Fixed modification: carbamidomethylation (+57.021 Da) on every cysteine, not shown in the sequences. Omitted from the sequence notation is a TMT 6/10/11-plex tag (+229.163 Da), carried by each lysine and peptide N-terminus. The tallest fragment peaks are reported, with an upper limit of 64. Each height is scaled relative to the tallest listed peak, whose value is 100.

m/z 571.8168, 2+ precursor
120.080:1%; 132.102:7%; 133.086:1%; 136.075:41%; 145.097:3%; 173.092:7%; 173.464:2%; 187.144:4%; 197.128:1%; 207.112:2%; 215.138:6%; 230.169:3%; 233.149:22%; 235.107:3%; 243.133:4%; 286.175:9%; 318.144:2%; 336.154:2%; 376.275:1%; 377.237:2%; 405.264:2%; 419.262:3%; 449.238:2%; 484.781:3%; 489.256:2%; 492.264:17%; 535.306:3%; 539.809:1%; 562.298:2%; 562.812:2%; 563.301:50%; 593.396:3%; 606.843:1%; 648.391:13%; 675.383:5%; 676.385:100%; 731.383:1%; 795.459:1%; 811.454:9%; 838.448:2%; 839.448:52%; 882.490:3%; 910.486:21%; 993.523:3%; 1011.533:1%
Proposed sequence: FDAIYATL
Estimated probability: 0.99
Mods: only the fixed ones; Molecular formula: C52[13C]4H84N9[15N]O15; Share of listed intensity explained: 91%; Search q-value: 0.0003; Protein match: FAD-binding domain-containing protein (CTHT_0033290, G0S5K6); Order not shown by the fragments: none
Identified fragments: {"y1": 132.102, "y2": 233.149, "b1": 377.237, "b2": 492.264, "b3": 563.301, "b4": 676.385, "b5": 839.448, "b6": 910.486, "b7": 1011.533, "y2-18": 215.138, "y3-18": 286.175, "y4-18": 449.238, "b7-18": 993.523, "a3": 535.306, "a4": 648.391, "a5": 811.454, "a6": 882.490, "parent-18^2": 562.812, "internal AT-28": 145.097, "internal AT": 173.092, "internal YA-28": 207.112, "internal YA": 235.107, "internal YAT-18": 318.144, "internal YAT": 336.154, "Imm-F": 120.080, "Imm-Y": 136.075, "tag ion": 230.169}

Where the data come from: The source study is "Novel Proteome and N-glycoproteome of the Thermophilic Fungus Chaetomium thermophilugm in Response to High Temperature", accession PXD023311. Organism(s): Thermochaetoides thermophila. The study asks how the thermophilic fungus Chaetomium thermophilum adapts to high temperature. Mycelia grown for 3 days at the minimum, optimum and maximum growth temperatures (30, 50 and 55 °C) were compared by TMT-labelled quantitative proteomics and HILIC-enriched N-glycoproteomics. Sample conditions: strain: CGMCC 3.17990; material: mycelium; medium: CCM medium; time: 3 days growth; temperature: 30, 50 and 55 °C mixed in one TMT set; fraction: 7. Protease for the digest: trypsin. MS instrument: Q Exactive Plus | fragmentation: HCD.